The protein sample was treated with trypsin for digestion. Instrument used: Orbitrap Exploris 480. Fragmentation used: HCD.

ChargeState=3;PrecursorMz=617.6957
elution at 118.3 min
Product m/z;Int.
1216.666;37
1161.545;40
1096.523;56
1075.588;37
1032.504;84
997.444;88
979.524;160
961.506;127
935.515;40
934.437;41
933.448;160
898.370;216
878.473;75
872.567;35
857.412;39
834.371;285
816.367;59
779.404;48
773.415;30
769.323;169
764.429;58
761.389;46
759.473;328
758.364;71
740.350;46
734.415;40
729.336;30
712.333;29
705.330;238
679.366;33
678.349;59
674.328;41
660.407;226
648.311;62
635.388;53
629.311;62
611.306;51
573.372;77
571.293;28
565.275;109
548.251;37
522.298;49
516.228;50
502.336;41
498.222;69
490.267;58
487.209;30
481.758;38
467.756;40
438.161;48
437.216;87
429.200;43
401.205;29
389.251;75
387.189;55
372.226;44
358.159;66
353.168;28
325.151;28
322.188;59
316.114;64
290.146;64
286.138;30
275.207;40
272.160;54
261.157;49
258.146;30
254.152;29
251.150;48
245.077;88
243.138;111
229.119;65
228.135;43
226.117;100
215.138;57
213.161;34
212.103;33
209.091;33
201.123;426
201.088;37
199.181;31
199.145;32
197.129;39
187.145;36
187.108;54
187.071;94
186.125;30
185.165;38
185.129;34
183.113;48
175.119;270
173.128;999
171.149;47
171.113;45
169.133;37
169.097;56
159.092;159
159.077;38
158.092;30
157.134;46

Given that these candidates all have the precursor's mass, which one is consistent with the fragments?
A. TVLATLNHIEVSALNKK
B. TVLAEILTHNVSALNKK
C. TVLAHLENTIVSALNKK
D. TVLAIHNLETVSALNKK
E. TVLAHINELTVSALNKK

TVLAHLENTIVSALNKK, choice C.

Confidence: confident, 99%
Identified fragments: 173.13 [a2]; 183.11 [b2-H2O]; 201.12 [b2]; 254.15 [int(SAL-H2O)]; 258.15 [int(VSA)]; 272.16 [int(SAL)]; 275.21 [y2]; 322.19 [y6-NH3 2+]; 372.23 [y3-NH3]; 389.25 [y3]; 481.76 [b9-NH3 2+]; 490.27 [b9 2+]; 502.34 [y4]; 522.30 [b5]; 573.37 [y5]; 635.39 [b6]; 660.41 [y6]; 759.47 [y7]; 764.43 [b7]; 872.57 [y8]; 878.47 [b8]; 961.51 [b9-H2O]; 979.52 [b9]; 1075.59 [b10-NH3]